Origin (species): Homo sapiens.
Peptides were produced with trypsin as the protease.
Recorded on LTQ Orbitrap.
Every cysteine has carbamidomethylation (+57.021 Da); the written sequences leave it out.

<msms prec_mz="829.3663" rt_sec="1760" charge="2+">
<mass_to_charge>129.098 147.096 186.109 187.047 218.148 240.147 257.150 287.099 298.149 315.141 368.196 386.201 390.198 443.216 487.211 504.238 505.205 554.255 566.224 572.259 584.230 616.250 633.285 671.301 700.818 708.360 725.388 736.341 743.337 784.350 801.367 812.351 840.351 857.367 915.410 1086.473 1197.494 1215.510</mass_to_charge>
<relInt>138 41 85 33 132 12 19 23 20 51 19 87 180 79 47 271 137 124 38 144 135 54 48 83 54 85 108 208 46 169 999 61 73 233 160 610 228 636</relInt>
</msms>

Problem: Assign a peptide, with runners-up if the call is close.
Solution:
  ADAGKEGNNPAENGDAK [99%]

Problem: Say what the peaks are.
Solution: 801.367: y8 | 1215.510: y12 | 1086.473: y11 | 504.238: y5 | 857.367: b9 | 1197.494: y12-H2O | 736.341: y15^2 | 390.198: y4 | 784.350: y8-NH3 | 915.410: y9 | 572.259: b6 | 584.230: PAENGD internal | 218.148: y2 | 554.255: b6-H2O | 386.201: AGKE internal | 443.216: b5 | 840.351: b9-NH3 | 616.250: y6-NH3 | 700.818: y14^2 | 633.285: y6 | 487.211: y5-NH3 | 743.337: b8

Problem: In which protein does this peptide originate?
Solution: Non-histone chromosomal protein HMG-17 (HMGN2, P05204), residues 60 to 76.

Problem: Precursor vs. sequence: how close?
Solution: The deviation from the calculated m/z of 829.3743 is -9.6 ppm.

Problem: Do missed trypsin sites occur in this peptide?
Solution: It contains 1, located after K5.